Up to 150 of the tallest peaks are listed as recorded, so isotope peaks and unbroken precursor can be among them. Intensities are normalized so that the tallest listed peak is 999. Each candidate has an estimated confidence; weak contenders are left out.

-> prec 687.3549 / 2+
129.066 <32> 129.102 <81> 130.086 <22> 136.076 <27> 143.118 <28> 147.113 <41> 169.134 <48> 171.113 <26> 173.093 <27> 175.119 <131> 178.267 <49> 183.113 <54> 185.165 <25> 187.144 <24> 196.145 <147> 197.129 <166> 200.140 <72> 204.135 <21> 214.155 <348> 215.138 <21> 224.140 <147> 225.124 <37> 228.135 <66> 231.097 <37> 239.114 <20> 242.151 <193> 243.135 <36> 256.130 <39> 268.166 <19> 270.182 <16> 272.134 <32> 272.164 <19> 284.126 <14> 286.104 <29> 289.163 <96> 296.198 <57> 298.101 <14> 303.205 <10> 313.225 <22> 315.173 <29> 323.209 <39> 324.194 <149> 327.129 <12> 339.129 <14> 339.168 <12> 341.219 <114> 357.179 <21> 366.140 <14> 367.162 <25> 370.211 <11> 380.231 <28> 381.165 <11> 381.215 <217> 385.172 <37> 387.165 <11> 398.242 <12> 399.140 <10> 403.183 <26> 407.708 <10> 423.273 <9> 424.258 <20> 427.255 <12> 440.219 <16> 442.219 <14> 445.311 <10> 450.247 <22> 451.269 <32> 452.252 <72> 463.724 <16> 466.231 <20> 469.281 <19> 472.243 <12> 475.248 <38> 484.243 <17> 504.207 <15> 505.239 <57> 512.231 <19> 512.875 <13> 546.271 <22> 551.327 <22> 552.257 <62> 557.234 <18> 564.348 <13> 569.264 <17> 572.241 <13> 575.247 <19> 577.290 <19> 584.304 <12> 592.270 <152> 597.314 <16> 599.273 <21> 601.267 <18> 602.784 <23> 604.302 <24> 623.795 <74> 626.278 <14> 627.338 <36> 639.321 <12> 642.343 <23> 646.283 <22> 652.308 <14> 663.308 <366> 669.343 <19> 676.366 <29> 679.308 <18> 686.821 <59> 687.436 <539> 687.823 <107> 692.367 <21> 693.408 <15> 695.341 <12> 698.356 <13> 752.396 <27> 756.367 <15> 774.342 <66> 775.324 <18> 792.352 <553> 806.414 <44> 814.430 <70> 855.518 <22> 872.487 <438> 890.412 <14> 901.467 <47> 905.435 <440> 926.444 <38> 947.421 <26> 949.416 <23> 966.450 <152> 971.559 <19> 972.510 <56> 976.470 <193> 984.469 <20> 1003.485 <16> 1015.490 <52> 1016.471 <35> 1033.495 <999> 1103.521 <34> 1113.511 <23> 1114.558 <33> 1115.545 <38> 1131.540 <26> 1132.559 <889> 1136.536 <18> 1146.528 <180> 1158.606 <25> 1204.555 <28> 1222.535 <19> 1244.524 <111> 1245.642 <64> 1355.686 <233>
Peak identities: 175.119 y1 +R, 905.435 y7, 976.470 y8 +A, 1033.495 y9 +G, 1132.559 y10 +V, 1245.642 y11 +L, 242.151 b2 +QL, 341.219 b3 +V, 398.242 b4 +G, 469.281 b5 +A, 1015.490 y9-H2O, 1016.471 y9-NH3, 1114.558 y10-H2O, 1115.545 y10-NH3, 224.140 b2-H2O, 225.124 b2-NH3, 323.209 b3-H2O, 324.194 b3-NH3, 380.231 b4-H2O, 381.215 b4-NH3, 451.269 b5-H2O, 452.252 b5-NH3, 551.327 b6-NH3, 214.155 a2, 313.225 a3, 129.066 int(GA), 143.118 int(AV-CO), 171.113 int(AV), 228.135 int(VGA), 270.182 int(LVG)
Best hit: QLVGAVSFMHER [high]
Modified residues: none | Chemical formula: C60H96N18O17S | Precursor mass error: +2.2 ppm | Matched intensity: 43% | Cleavages seen: 6 of 11 | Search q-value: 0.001 | Measured neutral mass: 1372.695 Da
Probable co-eluting peptide: ATTEVPVVATETR/2 at m/z 687.37, with 173.093 b2, 403.183 b4, 676.366 y6, 872.487 y8, 971.559 y9

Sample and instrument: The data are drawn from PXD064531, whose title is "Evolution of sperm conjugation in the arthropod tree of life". Recorded for this sample: organism: Cuerna striata; material: spermatostyles (pooled from several males); extract: SDS-PAGE gel slice, in-gel tryptic digest; fraction: gel slice 2. For digestion, trypsin was used. Instrument | Orbitrap Fusion Lumos.